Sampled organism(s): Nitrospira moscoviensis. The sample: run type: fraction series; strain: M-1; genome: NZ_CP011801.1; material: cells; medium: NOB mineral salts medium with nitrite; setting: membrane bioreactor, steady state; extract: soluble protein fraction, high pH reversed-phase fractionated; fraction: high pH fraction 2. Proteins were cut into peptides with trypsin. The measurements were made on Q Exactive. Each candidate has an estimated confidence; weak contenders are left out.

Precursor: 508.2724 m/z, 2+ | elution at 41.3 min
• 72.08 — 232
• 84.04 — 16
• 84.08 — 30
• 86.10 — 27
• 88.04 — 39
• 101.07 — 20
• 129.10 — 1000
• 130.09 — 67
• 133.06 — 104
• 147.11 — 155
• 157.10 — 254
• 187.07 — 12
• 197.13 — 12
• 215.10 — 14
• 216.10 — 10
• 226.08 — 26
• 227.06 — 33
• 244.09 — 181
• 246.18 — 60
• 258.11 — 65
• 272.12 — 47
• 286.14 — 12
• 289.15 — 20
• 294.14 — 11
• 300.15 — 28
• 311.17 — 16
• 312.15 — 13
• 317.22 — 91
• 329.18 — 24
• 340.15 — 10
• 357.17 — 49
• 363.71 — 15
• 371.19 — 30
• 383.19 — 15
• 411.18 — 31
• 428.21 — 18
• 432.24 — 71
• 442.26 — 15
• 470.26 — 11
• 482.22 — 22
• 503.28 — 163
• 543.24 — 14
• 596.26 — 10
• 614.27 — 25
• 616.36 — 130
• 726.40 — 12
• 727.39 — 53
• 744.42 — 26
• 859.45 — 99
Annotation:
V immonium 72.08
Q-NH3 immonium 84.04
K-NH3 immonium 84.08
L/I immonium 86.10
D immonium 88.04
Q immonium 101.07
a2 129.10
y1-NH3 130.09
y1 147.11
b2 157.10
AD internal 187.07
VN[+0.9840] internal 215.10
N[+0.9840]Q-CO internal 216.10
N[+0.9840]Q internal 244.09
y2 246.18
ADA internal 258.11
b3 272.12
DAV internal 286.14
LAD internal 300.15
y3 317.22
N[+0.9840]QL internal 357.17
y7-H2O^2 363.71
LADA internal 371.19
N[+0.9840]QLA internal 428.21
y4 432.24
y5 503.28
y6 616.36
y7-NH3 727.39
y7 744.42
y8 859.45
Possible identities:
#1 GVN[+0.9840]QLADAVK | 99%
PTMs: deamidation on N3
Elemental formula: C43H74N12O16
Calculated monoisotopic mass: 1014.5346 Da
Precursor error: -4.3 ppm
Explained intensity: 88%
Precursor neutral mass: 1014.530 Da
Order not fixed by the main ion series: G1-V2